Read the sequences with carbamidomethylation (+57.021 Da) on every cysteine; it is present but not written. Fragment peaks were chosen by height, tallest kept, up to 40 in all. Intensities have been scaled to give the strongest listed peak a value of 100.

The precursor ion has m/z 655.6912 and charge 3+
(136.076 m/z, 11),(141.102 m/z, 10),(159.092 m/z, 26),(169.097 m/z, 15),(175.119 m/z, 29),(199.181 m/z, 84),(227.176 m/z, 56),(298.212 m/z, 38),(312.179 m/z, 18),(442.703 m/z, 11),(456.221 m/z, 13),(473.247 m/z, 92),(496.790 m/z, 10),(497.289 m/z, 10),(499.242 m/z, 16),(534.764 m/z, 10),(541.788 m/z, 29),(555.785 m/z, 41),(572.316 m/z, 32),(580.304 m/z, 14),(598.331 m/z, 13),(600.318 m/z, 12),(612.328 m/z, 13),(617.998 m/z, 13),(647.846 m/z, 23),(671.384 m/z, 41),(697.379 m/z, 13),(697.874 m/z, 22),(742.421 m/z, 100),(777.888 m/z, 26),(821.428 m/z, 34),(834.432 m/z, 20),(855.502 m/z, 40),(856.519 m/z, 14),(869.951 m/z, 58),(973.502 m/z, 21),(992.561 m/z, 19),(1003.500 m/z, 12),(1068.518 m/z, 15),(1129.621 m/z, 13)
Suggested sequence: LLALCHQHHIAVVPSGGR (99%)
Modifications: only the fixed ones | Intensity explained: 77% | Protein: Oxidoreductase, FAD-binding (MXAN_6357, Q1CYP2) | Species: Myxococcus xanthus | Measured neutral mass: 1964.052 Da | Order not shown by the fragments: H6-Q7, P14-G17
Annotated peaks: {"175.119": "y1", "199.181": "a2", "227.176": "b2", "298.212": "b3", "456.221": "y5-NH3", "473.247": "y5", "496.790": "y10^2", "497.289": "y10^2 M+1", "555.785": "b9^2", "572.316": "y6", "580.304": "y16^3", "612.328": "b10^2", "617.998": "y17^3", "647.846": "b11^2", "671.384": "y7", "697.379": "b12^2", "697.874": "y13^2", "742.421": "y8", "777.888": "y14^2", "834.432": "y15^2", "855.502": "y9", "869.951": "y16^2", "973.502": "b8", "992.561": "y10", "1129.621": "y11"}

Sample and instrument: The specimen is from Myxococcus xanthus DK 1622. Conditions of this sample: strain: DK1622 derivative. The proteins underwent trypsin digestion. For these measurements the instrument was Q Exactive.